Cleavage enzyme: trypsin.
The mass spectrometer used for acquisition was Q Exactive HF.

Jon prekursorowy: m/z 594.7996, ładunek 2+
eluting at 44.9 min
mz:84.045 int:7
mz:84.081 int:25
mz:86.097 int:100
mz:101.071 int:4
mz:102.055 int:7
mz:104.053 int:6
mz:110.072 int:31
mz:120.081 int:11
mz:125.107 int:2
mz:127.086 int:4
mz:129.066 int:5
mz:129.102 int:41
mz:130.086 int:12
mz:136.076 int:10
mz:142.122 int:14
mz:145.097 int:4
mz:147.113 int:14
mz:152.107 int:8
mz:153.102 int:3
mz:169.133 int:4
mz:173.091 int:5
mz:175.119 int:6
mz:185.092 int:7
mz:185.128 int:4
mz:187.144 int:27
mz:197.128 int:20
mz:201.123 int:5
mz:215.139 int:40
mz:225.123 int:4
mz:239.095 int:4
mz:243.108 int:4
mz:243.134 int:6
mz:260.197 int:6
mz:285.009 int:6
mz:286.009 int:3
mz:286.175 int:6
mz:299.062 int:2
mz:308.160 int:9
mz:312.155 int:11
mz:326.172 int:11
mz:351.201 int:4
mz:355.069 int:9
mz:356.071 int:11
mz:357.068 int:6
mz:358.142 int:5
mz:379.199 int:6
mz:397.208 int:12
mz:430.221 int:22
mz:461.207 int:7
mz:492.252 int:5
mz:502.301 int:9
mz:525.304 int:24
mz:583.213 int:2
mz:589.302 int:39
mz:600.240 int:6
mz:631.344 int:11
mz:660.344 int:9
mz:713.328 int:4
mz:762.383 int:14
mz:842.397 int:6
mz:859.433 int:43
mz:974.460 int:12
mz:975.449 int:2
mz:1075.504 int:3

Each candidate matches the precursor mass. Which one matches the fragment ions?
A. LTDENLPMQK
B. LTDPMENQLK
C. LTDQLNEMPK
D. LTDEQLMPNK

Candidate B.

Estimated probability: 99%
Matched peaks:
ion	m/z
y1	147.113
y2	260.197
y4	502.301
y5	631.344
y6	762.383
y7	859.433
y7++	430.221
y8	974.460
y9	1075.504
b2	215.139
y1-H2O	129.102
y1-NH3	130.086
b2-H2O	197.128
b3-H2O	312.155
a2	187.144
int. NQ	243.108
int. PME	358.142
int. PMENQ	600.240
int. PMENQL	713.328
Imm-E-H2O	84.045
Imm-K-NH3	84.081
Imm-L/I	86.097
Imm-Q	101.071
Imm-E	102.055
Imm-M	104.053